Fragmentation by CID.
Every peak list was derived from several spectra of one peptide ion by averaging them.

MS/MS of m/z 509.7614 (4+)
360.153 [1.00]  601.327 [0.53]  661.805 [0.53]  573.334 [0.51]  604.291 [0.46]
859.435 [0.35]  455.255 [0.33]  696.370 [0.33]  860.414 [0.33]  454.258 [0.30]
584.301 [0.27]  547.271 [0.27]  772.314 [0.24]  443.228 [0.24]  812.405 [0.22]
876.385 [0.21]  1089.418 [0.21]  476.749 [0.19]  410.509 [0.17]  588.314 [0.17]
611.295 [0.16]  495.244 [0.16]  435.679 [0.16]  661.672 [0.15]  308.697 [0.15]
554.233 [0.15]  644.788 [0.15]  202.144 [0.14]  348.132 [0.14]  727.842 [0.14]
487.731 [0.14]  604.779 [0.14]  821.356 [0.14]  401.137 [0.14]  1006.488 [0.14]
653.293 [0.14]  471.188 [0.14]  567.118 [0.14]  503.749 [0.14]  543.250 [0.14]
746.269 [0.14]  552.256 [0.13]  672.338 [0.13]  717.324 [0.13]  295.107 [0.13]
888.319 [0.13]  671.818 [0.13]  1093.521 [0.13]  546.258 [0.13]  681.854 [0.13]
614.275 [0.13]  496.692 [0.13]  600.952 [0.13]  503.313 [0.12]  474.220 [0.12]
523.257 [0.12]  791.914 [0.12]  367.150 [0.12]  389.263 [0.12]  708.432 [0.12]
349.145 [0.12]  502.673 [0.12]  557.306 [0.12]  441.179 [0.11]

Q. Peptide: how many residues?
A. The peptide has 17 residues.

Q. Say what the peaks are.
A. 696.370 = y6, 859.435 = y7, 1006.488 = y8, 503.749 = y8^2+, 1093.521 = y9, 547.271 = y9^2+, 604.291 = y10^2+, 661.805 = y11^2+, 454.258 = b4, 601.327 = b5, 495.244 = y8-NH3^2+, 653.293 = y11-NH3^2+, 584.301 = b5-NH3, 812.405 = b7-NH3, 573.334 = a5, 349.145 = internal NSF, 360.153 = internal PDF

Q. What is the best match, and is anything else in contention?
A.
  KIPDFLDNSFYHNNLAK, probability 99%

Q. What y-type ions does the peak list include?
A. y6, y7, y8, y9, y10 and y11.